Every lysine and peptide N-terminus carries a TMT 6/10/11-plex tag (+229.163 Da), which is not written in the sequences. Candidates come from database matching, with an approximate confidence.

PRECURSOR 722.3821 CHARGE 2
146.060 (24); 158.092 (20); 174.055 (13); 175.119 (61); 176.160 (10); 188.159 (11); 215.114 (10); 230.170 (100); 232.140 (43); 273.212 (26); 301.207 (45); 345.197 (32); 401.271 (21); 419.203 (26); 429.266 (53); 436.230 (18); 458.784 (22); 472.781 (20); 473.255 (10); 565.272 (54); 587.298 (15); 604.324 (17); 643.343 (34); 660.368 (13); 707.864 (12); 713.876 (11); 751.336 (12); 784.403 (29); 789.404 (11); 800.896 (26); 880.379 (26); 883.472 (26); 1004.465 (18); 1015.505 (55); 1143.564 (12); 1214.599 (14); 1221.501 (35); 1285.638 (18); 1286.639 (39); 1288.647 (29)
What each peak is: 175.119 [y(1)], 232.140 [y(2)], 660.368 [y(6)], 789.404 [y(7)], 1015.505 [y(9)], 1143.564 [y(10)], 301.207 [b(1)], 429.266 [b(2)], 784.403 [b(5)], 883.472 [b(6)], 158.092 [y(1)-NH3], 215.114 [y(2)-NH3], 643.343 [y(6)-NH3], 273.212 [a(1)], 401.271 [a(2)], 713.876 [parent-NH3^2+], 230.170 [tag ion]
First choice: AQPEEVISEGR [99%]
PTMs: only the fixed ones
Precursor mass error: -5.0 ppm
Explained intensity: 53%
Backbone bonds with an ion: 7 of 10
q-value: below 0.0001
Organism: Equus caballus
Neutral mass: 1442.750 Da
Stretches of unproven order: P3-E4, I7-E9

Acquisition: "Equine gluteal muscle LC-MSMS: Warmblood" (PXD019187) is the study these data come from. Organism: Equus caballus. Digestion of the proteins employed trypsin. Mass spectrometer used: Q Exactive HF.